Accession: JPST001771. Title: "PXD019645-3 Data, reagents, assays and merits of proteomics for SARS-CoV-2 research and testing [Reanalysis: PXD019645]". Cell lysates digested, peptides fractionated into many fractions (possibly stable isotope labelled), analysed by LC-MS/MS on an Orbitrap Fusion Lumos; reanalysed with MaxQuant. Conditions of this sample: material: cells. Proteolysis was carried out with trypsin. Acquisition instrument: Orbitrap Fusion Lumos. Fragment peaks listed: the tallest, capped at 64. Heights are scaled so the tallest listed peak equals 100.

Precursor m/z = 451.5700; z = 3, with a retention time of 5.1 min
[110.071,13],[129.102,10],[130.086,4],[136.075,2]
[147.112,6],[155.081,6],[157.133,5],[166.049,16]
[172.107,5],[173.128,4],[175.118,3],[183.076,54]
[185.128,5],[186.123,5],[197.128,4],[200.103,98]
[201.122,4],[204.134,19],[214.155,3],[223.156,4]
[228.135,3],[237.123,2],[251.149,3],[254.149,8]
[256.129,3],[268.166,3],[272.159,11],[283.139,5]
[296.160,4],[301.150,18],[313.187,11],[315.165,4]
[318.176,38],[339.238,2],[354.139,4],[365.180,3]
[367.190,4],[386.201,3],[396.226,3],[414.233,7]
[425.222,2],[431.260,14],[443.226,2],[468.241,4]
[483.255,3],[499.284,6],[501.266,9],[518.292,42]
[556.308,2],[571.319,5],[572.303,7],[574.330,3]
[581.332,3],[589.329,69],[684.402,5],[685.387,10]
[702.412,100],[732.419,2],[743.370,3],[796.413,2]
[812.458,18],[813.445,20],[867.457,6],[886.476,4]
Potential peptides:
1) TDHIPAHLTYGK 0.90
Modified residues: none
Formula: C61H93N17O18
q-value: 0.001
Residues the ladder does not order: T1-H3, P5-H7
Peak annotations: y2 at 204.13 | H immonium at 110.07 | y1-H2O at 129.10 | y1 at 147.11 | b8-H2O at 867.46 | y2-H2O at 186.12 | b3 at 354.14 | y1-NH3 at 130.09 | y4 at 468.24 | y3 at 367.19 | y8 at 886.48 | y5 at 581.33 | b8^2 at 443.23 | Y immonium at 136.08